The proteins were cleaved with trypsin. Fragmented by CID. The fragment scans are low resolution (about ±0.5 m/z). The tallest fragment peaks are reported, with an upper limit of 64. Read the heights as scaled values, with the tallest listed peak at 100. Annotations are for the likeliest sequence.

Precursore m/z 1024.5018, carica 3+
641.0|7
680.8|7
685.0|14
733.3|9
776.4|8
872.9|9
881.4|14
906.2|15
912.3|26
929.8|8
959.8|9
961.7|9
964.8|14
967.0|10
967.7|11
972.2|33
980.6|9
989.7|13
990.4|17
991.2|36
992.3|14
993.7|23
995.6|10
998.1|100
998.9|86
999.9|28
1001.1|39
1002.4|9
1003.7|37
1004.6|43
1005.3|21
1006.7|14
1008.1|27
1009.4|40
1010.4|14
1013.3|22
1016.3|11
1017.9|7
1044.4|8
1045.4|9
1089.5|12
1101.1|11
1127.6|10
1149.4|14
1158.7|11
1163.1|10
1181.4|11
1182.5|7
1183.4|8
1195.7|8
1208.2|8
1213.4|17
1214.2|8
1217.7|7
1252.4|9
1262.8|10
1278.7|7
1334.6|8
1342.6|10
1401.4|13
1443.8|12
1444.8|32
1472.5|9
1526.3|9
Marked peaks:
- y11^2, 641.0
- y18^3, 685.0
- y8, 881.4
- b8-H2O, 1002.4
- y9, 1044.4
- b9, 1149.4
- y10, 1181.4
- y10+i, 1182.5
- b10 or y11-H2O, 1262.8
- y23^2, 1342.6
- y25^2, 1443.8
Candidate: [Carbamidomethyl]-KSDEENLFEIITADEVHYYLQAATSK [very low, 25%] or K[Carbamidomethyl]SDEENLFEIITADEVHYYLQAATSK [very low, 5%]